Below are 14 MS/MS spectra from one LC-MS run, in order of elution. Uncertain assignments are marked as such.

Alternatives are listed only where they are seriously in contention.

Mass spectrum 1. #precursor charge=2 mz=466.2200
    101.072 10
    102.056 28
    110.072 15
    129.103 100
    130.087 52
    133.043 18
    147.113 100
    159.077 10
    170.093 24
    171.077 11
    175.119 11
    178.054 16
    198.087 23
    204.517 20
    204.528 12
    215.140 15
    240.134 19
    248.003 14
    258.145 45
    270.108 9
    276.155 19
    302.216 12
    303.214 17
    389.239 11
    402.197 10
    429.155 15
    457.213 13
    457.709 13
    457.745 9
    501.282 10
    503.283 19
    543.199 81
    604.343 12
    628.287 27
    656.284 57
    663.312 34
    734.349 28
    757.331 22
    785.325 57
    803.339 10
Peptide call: QS[Dehydrated]AC[Carbamidomethyl]NLEK [0.90]
Cleavages seen: 6 of 7
Protein: Myosin-9 (MYH9, P35579)
Location: 1434-1441
Assignments: 147.113 (y1), 276.155 (y2), 389.239 (y3), 503.283 (y4), 663.312 (y5), 734.349 (y6), 198.087 (b2), 429.155 (b4), 543.199 (b5), 656.284 (b6), 785.325 (b7), 129.103 (y1-H2O), 130.087 (y1-NH3), 258.145 (y2-H2O), 101.072 (a1), 170.093 (a2), 628.287 (a6), 757.331 (a7), 457.213 (prec-H2O++), 457.709 (prec-NH3++), 102.056 (Imm-E), 133.043 (Imm-C(cam))

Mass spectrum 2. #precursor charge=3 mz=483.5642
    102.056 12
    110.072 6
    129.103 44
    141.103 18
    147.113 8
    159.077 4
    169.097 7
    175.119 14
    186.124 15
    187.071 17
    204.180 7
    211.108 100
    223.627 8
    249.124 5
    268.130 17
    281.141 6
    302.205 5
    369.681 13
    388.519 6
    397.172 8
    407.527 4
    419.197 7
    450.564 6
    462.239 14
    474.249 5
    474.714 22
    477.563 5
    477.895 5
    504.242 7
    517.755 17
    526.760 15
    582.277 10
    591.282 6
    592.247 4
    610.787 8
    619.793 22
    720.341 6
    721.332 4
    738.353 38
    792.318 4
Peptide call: IN[Ammonia-loss]GEEGKPHNNEK [0.75]
Assignments: 147.113 (y1), 504.242 (y4), 738.353 (y6), 369.681 (y6++), 462.239 (y8++), 526.760 (y9++), 591.282 (y10++), 619.793 (y11++), 211.108 (b2), 268.130 (b3), 397.172 (b4), 129.103 (y1-H2O), 720.341 (y6-H2O), 721.332 (y6-NH3), 517.755 (y9-H2O++), 582.277 (y10-H2O++), 610.787 (y11-H2O++), 477.563 (prec-H2O+++), 159.077 (internal GE-CO), 186.124 (internal GK), 187.071 (internal GE), 592.247 (internal PHNNE), 102.056 (Imm-E), 110.072 (Imm-H), 477.895 (prec-H2O+++ M+1)

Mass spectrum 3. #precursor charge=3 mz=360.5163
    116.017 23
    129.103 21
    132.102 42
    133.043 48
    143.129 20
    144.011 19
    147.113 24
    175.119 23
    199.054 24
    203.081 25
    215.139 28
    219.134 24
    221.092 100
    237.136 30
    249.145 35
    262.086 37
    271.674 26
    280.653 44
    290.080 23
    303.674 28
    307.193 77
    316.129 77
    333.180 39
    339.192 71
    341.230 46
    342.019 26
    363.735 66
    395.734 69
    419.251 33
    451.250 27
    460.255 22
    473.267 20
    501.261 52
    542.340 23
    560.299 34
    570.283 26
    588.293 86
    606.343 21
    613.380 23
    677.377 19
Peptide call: C[Carbamidomethyl]ELAAAM[Oxidation]K[Methyl]R [0.85]
Cleavages seen: 5 of 8
Protein: Lysozyme C (LYZ, P00698)
Location: 24-32
Assignments: 175.119 (y1), 606.343 (y5), 303.674 (y5++), 677.377 (y6), 339.192 (y6++), 395.734 (y7++), 460.255 (y8++), 290.080 (b2), 542.340 (y5-CH4SO), 271.674 (y5-CH4SO++), 613.380 (y6-CH4SO), 307.193 (y6-CH4SO++), 363.735 (y7-CH4SO++), 451.250 (y8-H2O++), 133.043 (a1), 262.086 (a2)

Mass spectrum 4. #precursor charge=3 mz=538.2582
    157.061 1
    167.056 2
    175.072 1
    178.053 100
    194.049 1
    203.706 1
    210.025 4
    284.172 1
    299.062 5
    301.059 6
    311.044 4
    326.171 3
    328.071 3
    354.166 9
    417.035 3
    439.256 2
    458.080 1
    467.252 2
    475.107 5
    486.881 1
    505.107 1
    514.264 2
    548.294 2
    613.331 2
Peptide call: SDNNSPASNIVTEHK [0.90]
Cleavages seen: 4 of 14
Protein: Gametocyte-specific factor 1 (GTSF1, Q8WW33)
Location: 127-141
Assignments: 284.172 (y2), 514.264 (y4), 613.331 (y5), 548.294 (y10++), 175.072 (a2)

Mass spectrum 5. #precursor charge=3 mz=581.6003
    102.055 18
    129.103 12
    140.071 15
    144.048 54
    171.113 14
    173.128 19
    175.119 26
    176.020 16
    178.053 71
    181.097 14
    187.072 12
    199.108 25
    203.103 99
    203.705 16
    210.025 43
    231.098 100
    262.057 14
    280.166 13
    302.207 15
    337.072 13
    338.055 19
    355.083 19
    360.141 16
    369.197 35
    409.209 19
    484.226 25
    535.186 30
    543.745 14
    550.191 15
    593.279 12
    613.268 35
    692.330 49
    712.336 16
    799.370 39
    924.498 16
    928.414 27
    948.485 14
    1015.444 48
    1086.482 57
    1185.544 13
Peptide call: TEEPTVASESVEN[Deamidated]GHR [0.99]
Cleavages seen: 12 of 15
Protein: Nuclear receptor coactivator 6 (NCOA6, Q14686)
Location: 2020-2035
Assignments: 175.119 (y1), 369.197 (y3), 484.226 (y4), 613.268 (y5), 712.336 (y6), 799.370 (y7), 928.414 (y8), 1015.444 (y9), 1086.482 (y10), 543.745 (y10++), 1185.544 (y11), 593.279 (y11++), 692.330 (y13++), 231.098 (b2), 360.141 (b3), 203.103 (a2), 171.113 (internal VA), 181.097 (internal PT-H2O), 199.108 (internal PT), 102.055 (Imm-E)

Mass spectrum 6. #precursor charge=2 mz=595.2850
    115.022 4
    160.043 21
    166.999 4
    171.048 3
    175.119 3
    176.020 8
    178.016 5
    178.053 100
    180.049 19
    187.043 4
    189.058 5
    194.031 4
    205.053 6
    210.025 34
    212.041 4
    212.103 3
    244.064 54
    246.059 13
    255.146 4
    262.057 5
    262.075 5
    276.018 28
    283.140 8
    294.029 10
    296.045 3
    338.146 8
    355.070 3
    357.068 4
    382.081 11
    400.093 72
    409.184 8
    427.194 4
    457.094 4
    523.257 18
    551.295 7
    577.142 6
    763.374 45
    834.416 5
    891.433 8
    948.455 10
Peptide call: SGPGGAPDSAFAR [0.99]
Cleavages seen: 7 of 12
Protein: Homeobox protein unc-4 homolog (UNCX, A6NJT0)
Location: 429-441
Assignments: 175.119 (y1), 551.295 (y5), 763.374 (y7), 834.416 (y8), 891.433 (y9), 948.455 (y10), 523.257 (y11++), 427.194 (b6), 338.146 (b5-H2O), 409.184 (b6-H2O), 212.103 (internal GPG), 283.140 (internal PGGA)

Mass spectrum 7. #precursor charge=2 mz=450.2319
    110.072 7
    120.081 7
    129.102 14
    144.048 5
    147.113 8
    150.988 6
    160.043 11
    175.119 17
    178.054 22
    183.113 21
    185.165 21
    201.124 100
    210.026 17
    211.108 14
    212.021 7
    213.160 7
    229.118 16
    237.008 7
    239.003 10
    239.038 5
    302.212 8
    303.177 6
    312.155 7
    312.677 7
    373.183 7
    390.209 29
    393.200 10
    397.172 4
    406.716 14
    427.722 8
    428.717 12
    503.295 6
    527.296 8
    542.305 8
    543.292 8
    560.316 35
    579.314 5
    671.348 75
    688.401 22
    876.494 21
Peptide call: DLE[Dehydrated]GLSQR [0.85]
Cleavages seen: 6 of 7
Protein: Myosin-9 (MYH9, P35579)
Location: 1393-1400
Assignments: 175.119 (y1), 303.177 (y2), 390.209 (y3), 503.295 (y4), 560.316 (y5), 671.348 (y6), 229.118 (b2), 397.172 (b4), 373.183 (y3-NH3), 542.305 (y5-H2O), 543.292 (y5-NH3), 211.108 (b2-H2O), 201.124 (a2), 312.155 (a3)

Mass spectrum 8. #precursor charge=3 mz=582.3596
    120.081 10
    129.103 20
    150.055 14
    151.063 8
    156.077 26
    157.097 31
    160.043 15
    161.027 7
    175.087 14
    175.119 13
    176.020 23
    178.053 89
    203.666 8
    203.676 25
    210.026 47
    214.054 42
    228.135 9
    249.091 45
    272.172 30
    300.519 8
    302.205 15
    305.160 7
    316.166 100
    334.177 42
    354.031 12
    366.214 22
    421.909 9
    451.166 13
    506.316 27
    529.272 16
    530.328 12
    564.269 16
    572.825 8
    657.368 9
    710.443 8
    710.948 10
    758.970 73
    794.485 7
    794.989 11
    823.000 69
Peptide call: VGAPALRPLVIKQEPR via the M+1 peak [0.99]
Cleavages seen: 8 of 15
Protein: CCAAT/enhancer-binding protein alpha (CEBPA, P49715)
Location: 150-165
Assignments: 175.119 (y1), 272.172 (y2), 529.272 (y4), 657.368 (y5), 710.443 (y12++), 758.970 (y13++), 506.316 (y13+++), 794.485 (y14++), 823.000 (y15++), 157.097 (b2), 228.135 (b3), 129.103 (a2), 710.948 (y12++ M+1), 794.989 (y14++ M+1)

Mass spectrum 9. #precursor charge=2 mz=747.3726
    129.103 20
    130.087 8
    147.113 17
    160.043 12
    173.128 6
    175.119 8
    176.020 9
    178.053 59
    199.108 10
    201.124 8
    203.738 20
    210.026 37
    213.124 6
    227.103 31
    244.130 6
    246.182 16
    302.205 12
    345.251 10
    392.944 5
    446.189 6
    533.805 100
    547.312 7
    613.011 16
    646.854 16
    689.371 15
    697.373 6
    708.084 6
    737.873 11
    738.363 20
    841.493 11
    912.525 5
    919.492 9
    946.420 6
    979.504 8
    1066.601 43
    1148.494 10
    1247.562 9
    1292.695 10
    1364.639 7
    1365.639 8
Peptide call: KDSDQSWVSDVVK via the M+1 peak [0.99]
Cleavages seen: 8 of 12
Protein: Probable JmjC domain-containing histone demethylation protein 2C (JMJD1C, Q15652)
Location: 559-571
Assignments: 147.113 (y1), 246.182 (y2), 345.251 (y3), 547.312 (y5), 919.492 (y8), 1364.639 (y12), 244.130 (b2), 446.189 (b4), 1148.494 (b10), 1247.562 (b11), 129.103 (y1-H2O), 130.087 (y1-NH3), 227.103 (b2-NH3), 738.363 (prec-NH3++), 1365.639 (y12 M+1)

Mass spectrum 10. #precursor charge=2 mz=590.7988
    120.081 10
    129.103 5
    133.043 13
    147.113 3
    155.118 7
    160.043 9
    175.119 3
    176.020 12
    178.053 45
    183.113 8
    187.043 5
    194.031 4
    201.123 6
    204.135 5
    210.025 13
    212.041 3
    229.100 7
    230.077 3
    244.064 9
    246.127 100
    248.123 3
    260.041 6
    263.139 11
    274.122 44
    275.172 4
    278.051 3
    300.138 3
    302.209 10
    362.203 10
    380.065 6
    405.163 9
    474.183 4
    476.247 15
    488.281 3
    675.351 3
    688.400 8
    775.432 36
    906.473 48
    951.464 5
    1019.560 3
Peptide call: C[Carbamidomethyl]LMSVINSAGK via the M+1 peak [0.99]
Cleavages seen: 9 of 10
Protein: Protein lin-54 homolog (LIN54, Q6MZP7)
Location: 729-739
Assignments: 147.113 (y1), 204.135 (y2), 275.172 (y3), 362.203 (y4), 476.247 (y5), 688.400 (y7), 775.432 (y8), 906.473 (y9), 1019.560 (y10), 274.122 (b2), 405.163 (b3), 129.103 (y1-H2O), 474.183 (b4-H2O), 133.043 (a1), 246.127 (a2)

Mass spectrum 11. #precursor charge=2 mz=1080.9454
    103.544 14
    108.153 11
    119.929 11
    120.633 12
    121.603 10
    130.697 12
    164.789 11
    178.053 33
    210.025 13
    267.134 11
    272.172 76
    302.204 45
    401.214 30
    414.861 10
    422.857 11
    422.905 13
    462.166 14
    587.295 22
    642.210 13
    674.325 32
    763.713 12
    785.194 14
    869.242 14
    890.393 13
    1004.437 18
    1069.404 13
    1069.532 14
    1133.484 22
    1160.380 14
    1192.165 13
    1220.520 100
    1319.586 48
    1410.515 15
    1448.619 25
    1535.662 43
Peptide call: GMGDTYSEVSENSESWEPR via the M+1 peak [0.99]
Cleavages seen: 12 of 18
Protein: Zinc fingers and homeoboxes protein 3 (ZHX3, Q9H4I2)
Location: 915-933
Assignments: 272.172 (y2), 401.214 (y3), 587.295 (y4), 674.325 (y5), 890.393 (y7), 1004.437 (y8), 1133.484 (y9), 1220.520 (y10), 1319.586 (y11), 1448.619 (y12), 1535.662 (y13), 462.166 (b5)

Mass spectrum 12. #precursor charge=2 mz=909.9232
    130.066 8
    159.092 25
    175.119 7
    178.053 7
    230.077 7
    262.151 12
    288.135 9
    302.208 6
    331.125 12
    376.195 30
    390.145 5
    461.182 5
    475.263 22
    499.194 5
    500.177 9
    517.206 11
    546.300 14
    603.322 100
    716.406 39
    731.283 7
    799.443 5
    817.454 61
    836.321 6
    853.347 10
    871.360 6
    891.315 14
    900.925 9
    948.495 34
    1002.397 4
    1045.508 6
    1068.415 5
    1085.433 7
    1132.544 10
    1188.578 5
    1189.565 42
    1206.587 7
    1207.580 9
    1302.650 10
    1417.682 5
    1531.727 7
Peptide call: WTNDLGSN[Ammonia-loss]MTIGAVNSR [0.75]
Assignments: 175.119 (y1), 262.151 (y2), 376.195 (y3), 475.263 (y4), 546.300 (y5), 603.322 (y6), 716.406 (y7), 817.454 (y8), 948.495 (y9), 1045.508 (y10), 1132.544 (y11), 1189.565 (y12), 1302.650 (y13), 1417.682 (y14), 1531.727 (y15), 288.135 (b2), 517.206 (b4), 871.360 (b8), 1002.397 (b9), 799.443 (y8-H2O), 499.194 (b4-H2O), 500.177 (b4-NH3), 853.347 (b8-H2O), 1085.433 (b10-H2O), 900.925 (prec-H2O++), 230.077 (internal ND), 331.125 (internal TND), 159.092 (Imm-W)

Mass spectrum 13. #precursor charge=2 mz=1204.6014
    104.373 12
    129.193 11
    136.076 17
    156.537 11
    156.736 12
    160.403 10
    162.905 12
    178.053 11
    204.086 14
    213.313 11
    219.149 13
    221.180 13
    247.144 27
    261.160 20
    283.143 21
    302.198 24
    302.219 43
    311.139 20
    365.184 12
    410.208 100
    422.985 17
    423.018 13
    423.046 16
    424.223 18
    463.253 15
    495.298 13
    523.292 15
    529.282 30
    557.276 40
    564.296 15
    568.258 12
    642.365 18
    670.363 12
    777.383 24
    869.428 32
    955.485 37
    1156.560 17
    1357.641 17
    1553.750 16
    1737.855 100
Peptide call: FVYFLPSPVNSSNPFFTSQTK via the M+1 peak [0.99]
Cleavages seen: 10 of 20
Protein: Zinc finger protein 292 (ZNF292, O60281)
Location: 1153-1173
Assignments: 463.253 (y4), 564.296 (y5), 955.485 (y8), 1156.560 (y10), 1357.641 (y12), 1553.750 (y14), 777.383 (y14++), 1737.855 (y16), 869.428 (y16++), 247.144 (b2), 410.208 (b3), 557.276 (b4), 670.363 (b5), 219.149 (a2), 529.282 (a4), 642.365 (a5), 261.160 (internal FL), 283.143 (internal YF-CO), 311.139 (internal YF), 424.223 (internal YFL), 523.292 (internal VYFL), 136.076 (Imm-Y)

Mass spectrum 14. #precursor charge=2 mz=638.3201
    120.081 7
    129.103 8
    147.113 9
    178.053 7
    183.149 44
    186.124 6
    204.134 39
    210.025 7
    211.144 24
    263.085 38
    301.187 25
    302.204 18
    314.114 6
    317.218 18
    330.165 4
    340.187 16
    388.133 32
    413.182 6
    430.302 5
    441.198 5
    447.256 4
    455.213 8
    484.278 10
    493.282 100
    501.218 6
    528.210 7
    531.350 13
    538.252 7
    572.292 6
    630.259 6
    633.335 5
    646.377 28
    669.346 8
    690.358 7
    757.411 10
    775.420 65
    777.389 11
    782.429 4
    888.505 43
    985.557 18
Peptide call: C[Pyro-carbamidomethyl]FPLEDTLLGK [0.75]
Assignments: 147.113 (y1), 204.134 (y2), 317.218 (y3), 430.302 (y4), 531.350 (y5), 646.377 (y6), 775.420 (y7), 888.505 (y8), 985.557 (y9), 493.282 (y9++), 388.133 (b3), 501.218 (b4), 630.259 (b5), 129.103 (y1-H2O), 186.124 (y2-H2O), 757.411 (y7-H2O), 484.278 (y9-H2O++), 263.085 (a2), 183.149 (internal PL-CO), 211.144 (internal PL), 330.165 (internal DTL), 340.187 (internal PLE), 455.213 (internal PLED), 669.346 (internal PLEDTL), 120.081 (Imm-F)

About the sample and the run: Taxonomy: Homo sapiens. Sample details: strain: NB4; material: cells; extract: neutravidin pulldown of biotinylated proteins; method: BioID, label-free DDA, Q Exactive HF-X. Protease for the digest: trypsin. The experiment used HCD for fragmentation.